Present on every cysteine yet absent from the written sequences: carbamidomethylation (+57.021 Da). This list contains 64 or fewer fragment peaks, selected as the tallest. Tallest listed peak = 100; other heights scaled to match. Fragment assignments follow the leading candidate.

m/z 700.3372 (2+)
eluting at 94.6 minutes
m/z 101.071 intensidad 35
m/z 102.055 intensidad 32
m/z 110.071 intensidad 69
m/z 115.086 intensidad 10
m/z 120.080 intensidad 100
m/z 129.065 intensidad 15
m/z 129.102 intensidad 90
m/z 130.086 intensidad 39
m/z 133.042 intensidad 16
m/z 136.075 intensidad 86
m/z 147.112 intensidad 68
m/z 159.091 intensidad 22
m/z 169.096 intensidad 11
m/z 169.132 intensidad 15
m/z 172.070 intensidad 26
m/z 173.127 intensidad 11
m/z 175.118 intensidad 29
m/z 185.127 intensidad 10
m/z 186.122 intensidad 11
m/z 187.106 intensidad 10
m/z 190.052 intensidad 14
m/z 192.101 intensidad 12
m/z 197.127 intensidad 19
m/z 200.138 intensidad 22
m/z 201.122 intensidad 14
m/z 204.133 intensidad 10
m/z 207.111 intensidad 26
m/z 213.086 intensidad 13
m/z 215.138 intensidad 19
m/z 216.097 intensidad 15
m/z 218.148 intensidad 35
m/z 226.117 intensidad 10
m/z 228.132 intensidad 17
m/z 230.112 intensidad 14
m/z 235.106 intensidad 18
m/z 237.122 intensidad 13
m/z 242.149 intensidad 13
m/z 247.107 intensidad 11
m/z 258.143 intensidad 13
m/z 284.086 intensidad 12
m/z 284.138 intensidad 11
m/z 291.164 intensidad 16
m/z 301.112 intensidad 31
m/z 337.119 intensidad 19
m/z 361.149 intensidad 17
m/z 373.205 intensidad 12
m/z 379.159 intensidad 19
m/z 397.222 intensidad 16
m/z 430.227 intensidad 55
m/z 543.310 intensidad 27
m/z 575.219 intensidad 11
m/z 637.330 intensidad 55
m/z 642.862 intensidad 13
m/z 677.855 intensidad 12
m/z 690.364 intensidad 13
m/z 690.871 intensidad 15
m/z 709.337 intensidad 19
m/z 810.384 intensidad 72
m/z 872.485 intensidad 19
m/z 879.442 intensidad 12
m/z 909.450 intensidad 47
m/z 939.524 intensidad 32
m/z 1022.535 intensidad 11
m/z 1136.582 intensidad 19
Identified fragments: 147.11 [y1+ +K], 218.15 [y2+ +A], 430.23 [y4+ +PD], 543.31 [y5+ +L], 939.52 [y8+ +PWI], 172.07 [b2+ +NG], 301.11 [b3+ +E], 129.10 [y1-H2O+], 130.09 [y1-NH3+], 200.14 [y2-H2O+], 201.12 [y2-NH3+], 284.09 [b3-NH3+], 397.22 [PWI internal], 102.06 [imm E], 133.04 [imm C(cam)], 159.09 [imm W]
Candidates, best first:
1) NGECPWILPDAK [firm]
PTMs: only the fixed ones
Formula: C62H94N16O19S
Calculated mass: 1398.6602 Da
Bonds covered: 7 of 11
Protein match: S-adenosylmethionine synthase (mat2al, A0A671WRS4)
Taxon: Sparus aurata
Order not shown by the fragments: N1-G2, P5-I7, P9-D10

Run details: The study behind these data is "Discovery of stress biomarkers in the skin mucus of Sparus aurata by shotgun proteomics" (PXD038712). Organism: Sparus aurata. Experimental condition: material: skin mucus; treatment: hypoxia. The protease used was trypsin. Measured on Q Exactive.